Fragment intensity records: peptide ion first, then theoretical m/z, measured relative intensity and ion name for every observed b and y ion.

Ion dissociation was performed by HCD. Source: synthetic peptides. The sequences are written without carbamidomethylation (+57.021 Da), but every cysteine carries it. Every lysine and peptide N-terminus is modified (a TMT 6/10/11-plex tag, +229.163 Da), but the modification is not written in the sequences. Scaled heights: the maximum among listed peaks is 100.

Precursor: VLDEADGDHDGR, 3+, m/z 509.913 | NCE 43
175.119 13 y1
232.140 87 y2
242.617 34 y4++
300.130 6 y5++
328.641 10 y6++
329.239 48 b1
347.167 36 y3
386.154 3 y7++
442.323 29 b2
484.226 36 y4
557.350 100 b3
599.253 4 y5
656.275 15 y6
686.392 34 b4
757.429 4 b5
771.302 7 y7
842.339 3 y8
872.456 3 b6
1044.505 2 b8

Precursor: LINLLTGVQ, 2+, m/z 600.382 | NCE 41
147.076 45 y1
246.145 5 y2
343.254 23 b1
456.338 23 b2
570.381 100 b3
683.465 91 b4
796.549 25 b5
897.597 12 b6
954.619 13 b7

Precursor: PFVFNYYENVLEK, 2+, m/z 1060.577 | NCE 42
327.223 6 b1
376.276 53 y1
474.291 100 b2
505.318 24 y2
573.360 56 b3
618.402 21 y3
717.471 7 y4
720.428 21 b4
831.514 6 y5
834.471 30 b5
960.556 4 y6
997.534 13 b6
1123.620 3 y7
1160.598 4 b7
1286.683 2 y8
1289.640 4 b8
1403.683 4 b9

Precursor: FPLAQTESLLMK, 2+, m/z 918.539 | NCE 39
376.276 45 y1
377.239 100 b1
474.291 9 b2
507.316 33 y2
587.375 18 b3
620.400 25 y3
658.413 15 b4
730.423 4 y11++
733.484 9 y4
786.471 9 b5
820.516 16 y5
887.519 4 b6
949.559 8 y6
1016.561 5 b7
1050.607 12 y7
1103.593 6 b8
1178.665 7 y8
1216.677 5 b9
1249.702 8 y9
1329.762 4 b10
1362.786 2 y10
1459.839 16 y11

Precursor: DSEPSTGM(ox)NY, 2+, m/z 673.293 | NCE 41
182.081 6 y1
296.124 4 y2
345.197 13 b1
432.229 14 b2
561.272 100 b3
658.325 11 b4
745.357 16 b5
846.404 9 b6
903.426 23 b7
1050.461 2 b8

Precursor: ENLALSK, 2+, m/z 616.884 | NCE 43
359.213 81 b1
376.276 47 y1
463.308 79 y2
473.256 100 b2
576.392 49 y3
586.340 70 b3
647.429 48 y4
657.377 94 b4
760.513 13 y5
770.461 34 b5
857.493 12 b6
874.556 16 y6

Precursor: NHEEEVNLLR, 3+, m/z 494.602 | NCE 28
175.119 29 y1
241.140 51 b2++
288.203 18 y2
305.661 98 b3++
307.703 3 y5++
344.213 30 b1
370.182 90 b4++
401.287 21 y3
434.704 100 b5++
481.272 94 b2
484.238 19 b6++
501.267 1 y8++
515.330 90 y4
541.259 21 b7++
569.796 1 y9++
597.801 5 b8++
610.315 12 b3
614.398 50 y5
739.357 6 b4
743.441 41 y6
868.400 8 b5
872.484 40 y7
967.468 2 b6
1001.526 7 y8